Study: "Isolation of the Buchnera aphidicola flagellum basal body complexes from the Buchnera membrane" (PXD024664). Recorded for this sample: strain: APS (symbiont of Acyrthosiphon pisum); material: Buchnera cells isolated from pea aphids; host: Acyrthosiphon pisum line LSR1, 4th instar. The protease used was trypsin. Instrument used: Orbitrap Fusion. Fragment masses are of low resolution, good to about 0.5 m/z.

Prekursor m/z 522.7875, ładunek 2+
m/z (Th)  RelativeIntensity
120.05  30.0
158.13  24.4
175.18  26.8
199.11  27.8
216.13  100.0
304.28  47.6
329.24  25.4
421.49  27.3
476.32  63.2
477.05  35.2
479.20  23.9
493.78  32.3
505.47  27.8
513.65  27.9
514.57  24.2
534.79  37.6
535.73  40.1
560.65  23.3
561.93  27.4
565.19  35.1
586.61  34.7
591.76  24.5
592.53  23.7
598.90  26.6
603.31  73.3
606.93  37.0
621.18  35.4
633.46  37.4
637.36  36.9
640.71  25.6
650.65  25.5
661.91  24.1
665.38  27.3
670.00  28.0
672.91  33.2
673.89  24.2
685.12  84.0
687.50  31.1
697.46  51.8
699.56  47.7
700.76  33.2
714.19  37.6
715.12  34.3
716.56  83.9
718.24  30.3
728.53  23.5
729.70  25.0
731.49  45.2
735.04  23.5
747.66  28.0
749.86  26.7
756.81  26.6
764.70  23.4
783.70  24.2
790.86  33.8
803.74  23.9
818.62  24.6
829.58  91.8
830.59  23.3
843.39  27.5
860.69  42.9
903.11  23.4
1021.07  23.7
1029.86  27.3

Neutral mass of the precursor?
In daltons, 1043.560, from (m/z − 1.00728) × 2.

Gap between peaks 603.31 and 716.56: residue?
For a gap of 113.25, the match is leucine or isoleucine (L/I), with residue mass 113.08.

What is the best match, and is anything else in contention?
{"SQLIALDER": 0.99}

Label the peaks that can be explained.
158.13 y1-NH3, 175.18 y1, 199.11 b2-NH3, 216.13 b2, 304.28 y2, 329.24 b3, 603.31 y5, 716.56 y6, 829.58 y7, 830.59 y7 isotope

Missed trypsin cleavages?
None were missed.